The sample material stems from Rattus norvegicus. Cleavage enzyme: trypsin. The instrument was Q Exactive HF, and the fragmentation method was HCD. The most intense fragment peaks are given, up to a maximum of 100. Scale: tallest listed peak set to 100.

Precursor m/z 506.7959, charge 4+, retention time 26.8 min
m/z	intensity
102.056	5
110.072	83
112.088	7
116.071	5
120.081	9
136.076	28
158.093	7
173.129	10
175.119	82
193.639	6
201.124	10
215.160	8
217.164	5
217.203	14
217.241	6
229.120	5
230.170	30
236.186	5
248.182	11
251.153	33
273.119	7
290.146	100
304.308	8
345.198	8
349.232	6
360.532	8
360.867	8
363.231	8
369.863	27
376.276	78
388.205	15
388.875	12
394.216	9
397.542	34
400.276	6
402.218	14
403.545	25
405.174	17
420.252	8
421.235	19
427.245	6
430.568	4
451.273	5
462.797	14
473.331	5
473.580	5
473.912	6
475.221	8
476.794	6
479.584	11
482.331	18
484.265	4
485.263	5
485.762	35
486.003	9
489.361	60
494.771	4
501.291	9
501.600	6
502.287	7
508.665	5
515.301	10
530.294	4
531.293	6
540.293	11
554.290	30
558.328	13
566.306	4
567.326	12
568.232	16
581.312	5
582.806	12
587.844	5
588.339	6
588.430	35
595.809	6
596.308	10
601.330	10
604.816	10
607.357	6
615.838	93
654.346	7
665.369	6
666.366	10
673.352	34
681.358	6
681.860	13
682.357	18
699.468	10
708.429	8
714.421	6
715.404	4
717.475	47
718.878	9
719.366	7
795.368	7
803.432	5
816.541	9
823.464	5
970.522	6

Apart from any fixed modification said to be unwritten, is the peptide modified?
Yes, it carries a TMT 6/10/11-plex tag on the N-terminus and a TMT 6/10/11-plex tag on K14.

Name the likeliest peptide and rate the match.
(tmt)-RDPSVGEHTVEVLK(tmt) [firm]

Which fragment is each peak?
102.056 (immonium E) | 110.072 (immonium H) | 112.088 (immonium R-NH3) | 193.639 (b1++) | 230.170 (whole tag) | 251.153 (b2++) | 369.863 (b8+++) | 376.276 (y1+) | 403.545 (b9+++) | 421.235 (b6++) | 479.584 (b11+++) | 484.265 (b2-NH3+) | 485.762 (b7++) | 489.361 (y2+) | 501.291 (b2+) | 502.287 (precursor-H2O++++) | 554.290 (b8++) | 588.430 (y3+) | 595.809 (b9-H2O++) | 596.308 (b9-NH3++) | 604.816 (b9++) | 654.346 (b10++) | 699.468 (y4-H2O+) | 717.475 (y4+) | 718.878 (b11++) | 816.541 (y5+) | 823.464 (b6-H2O+) | 970.522 (b7+)

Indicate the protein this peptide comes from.
Alpha-methylacyl-CoA racemase (Amacr, P70473), residues 342 to 355.

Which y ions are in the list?
y1, y2, y3, y4 and y5.

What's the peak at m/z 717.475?
m/z 717.475 is assigned as y4+, that is, the last 4 residues (EVLK), charge 1+.